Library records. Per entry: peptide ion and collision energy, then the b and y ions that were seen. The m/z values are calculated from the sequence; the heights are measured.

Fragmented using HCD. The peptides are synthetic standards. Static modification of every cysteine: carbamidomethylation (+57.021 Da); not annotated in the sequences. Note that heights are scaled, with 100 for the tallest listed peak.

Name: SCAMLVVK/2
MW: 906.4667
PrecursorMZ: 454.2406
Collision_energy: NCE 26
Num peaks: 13
147.11 20 y1
246.18 15 y2
248.07 30 b2
319.11 8 b3
345.25 8 y3
410.72 17 y7(2+)
450.15 2 b4
458.33 9 y4
563.23 3 b5
589.37 25 y5
660.41 100 y6
662.30 2 b6
820.44 6 y7

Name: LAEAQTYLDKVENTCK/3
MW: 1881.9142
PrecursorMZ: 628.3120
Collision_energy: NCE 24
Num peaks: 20
185.13 33 b2
307.14 1 y2
314.17 8 b3
385.21 4 b4
439.72 2 y7(2+)
497.24 2 y8(2+)
513.27 1 b5
522.23 2 y4
553.78 4 y9(2+)
635.31 6 y10(2+)
651.28 4 y5
685.83 13 y11(2+)
749.86 15 y12(2+)
777.38 1 b7
785.38 36 y13(2+)
849.90 100 y14(2+)
878.44 2 y7
885.42 45 y15(2+)
993.47 2 y8
1106.55 2 y9

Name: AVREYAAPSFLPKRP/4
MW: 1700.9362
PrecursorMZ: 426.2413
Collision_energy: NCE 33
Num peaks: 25
116.07 3 y1
171.11 2 b2
249.16 10 y4(2+)
272.17 4 y2
305.71 4 y5(2+)
310.16 3 b5(2+)
314.52 22 y8(3+)
327.21 6 b3
345.68 2 b6(2+)
379.24 5 y6(2+)
400.27 12 y3
422.76 25 y7(2+)
456.26 14 b4
471.28 81 y8(2+)
497.32 100 y4
506.80 11 y9(2+)
511.28 2 y13(3+)
542.32 2 y10(2+)
610.40 25 y5
619.32 32 b5
690.36 55 b6
757.47 25 y6
761.39 8 b7
844.50 38 y7
941.56 5 y8

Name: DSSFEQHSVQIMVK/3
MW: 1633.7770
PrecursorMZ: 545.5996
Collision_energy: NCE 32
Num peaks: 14
147.11 78 y1
203.07 54 b2
246.18 36 y2
290.10 6 b3
377.22 28 y3
471.27 29 y8(2+)
490.31 20 y4
535.29 9 y9(2+)
599.82 40 y10(2+)
618.36 37 y5
673.35 94 y11(2+)
716.87 100 y12(2+)
804.46 47 y7
941.52 40 y8

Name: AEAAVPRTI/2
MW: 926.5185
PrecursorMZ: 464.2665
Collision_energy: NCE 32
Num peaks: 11
201.09 61 b2
243.66 2 y4(2+)
272.12 34 b3
293.19 2 y5(2+)
343.16 12 b4
389.25 2 y3
486.30 100 y4
585.37 31 y5
656.41 43 y6
727.45 90 y7
856.49 2 y8

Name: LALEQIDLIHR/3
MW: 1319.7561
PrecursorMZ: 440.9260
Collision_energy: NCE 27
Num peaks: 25
156.59 2 y2(2+)
175.12 28 y1
185.13 86 b2
213.13 3 y3(2+)
269.68 6 y4(2+)
298.21 7 b3
312.18 53 y2
327.19 7 y5(2+)
383.73 9 y6(2+)
425.26 46 y3
427.26 6 b4
447.76 27 y7(2+)
512.28 45 y8(2+)
538.35 45 y4
555.31 13 b5
568.82 79 y9(2+)
573.83 1 b10(2+)
604.34 53 y10(2+)
653.37 100 y5
668.40 2 b6
766.46 57 y6
783.42 6 b7
894.52 41 y7
896.51 5 b8
1023.56 18 y8

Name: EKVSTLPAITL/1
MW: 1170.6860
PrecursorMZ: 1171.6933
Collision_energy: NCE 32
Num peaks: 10
233.15 18 y2
258.14 48 b2
357.21 37 b3
444.25 18 b4
514.32 87 y5
545.29 21 b5
627.41 28 y6
658.38 100 b6
826.47 44 b8
939.55 47 b9

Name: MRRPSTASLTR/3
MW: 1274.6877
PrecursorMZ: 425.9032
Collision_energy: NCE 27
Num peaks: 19
175.12 77 y1
222.63 51 b3(2+)
238.65 8 y4(2+)
276.17 23 y2
288.15 5 b2
314.67 9 b5(2+)
365.19 15 b6(2+)
389.25 32 y3
400.71 5 b7(2+)
416.73 12 y8(2+)
444.23 37 b8(2+)
476.28 100 y4
494.78 35 y9(2+)
500.77 67 b9(2+)
547.32 71 y5
551.30 72 b10(2+)
648.37 23 y6
735.40 7 y7
832.45 22 y8

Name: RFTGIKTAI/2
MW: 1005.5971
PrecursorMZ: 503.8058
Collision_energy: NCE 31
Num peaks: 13
132.10 16 y1
203.14 25 y2
304.19 7 y3
352.22 2 b6(2+)
402.74 55 b7(2+)
405.22 2 b3
432.28 7 y4
438.26 47 b8(2+)
462.25 13 b4
575.33 78 b5
703.42 100 b6
804.47 9 b7
875.51 4 b8

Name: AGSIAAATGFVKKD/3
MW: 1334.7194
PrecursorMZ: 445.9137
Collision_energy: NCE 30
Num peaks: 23
129.07 25 b2
134.04 8 y1
216.10 23 b3
262.14 24 y2
318.69 5 y5(2+)
329.18 9 b4
347.20 9 y6(2+)
390.23 30 y3
397.72 29 y7(2+)
400.22 4 b5
433.24 38 y8(2+)
468.76 40 y9(2+)
489.30 16 y4
504.28 100 y10(2+)
560.82 12 y11(2+)
604.34 11 y12(2+)
632.85 12 y13(2+)
636.37 12 y5
693.39 41 y6
794.44 40 y7
865.48 35 y8
936.51 26 y9
1007.55 24 y10

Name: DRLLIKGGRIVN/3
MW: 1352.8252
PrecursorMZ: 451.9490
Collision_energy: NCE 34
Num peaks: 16
133.06 13 y1
272.14 12 b2
372.23 28 y7(2+)
385.22 31 b3
398.76 5 b7(2+)
428.77 3 y8(2+)
498.30 96 b4
501.31 2 y4
505.32 6 b9(2+)
558.34 8 y5
561.86 3 b10(2+)
611.39 56 b5
615.36 100 y6
739.48 2 b6
743.45 26 y7
856.54 2 y8

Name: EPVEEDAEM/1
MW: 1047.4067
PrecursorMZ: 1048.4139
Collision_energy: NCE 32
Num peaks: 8
150.06 7 y1
227.10 31 b2
326.17 86 b3
455.21 100 b4
584.26 18 b5
699.28 25 b6
770.32 37 b7
899.36 17 b8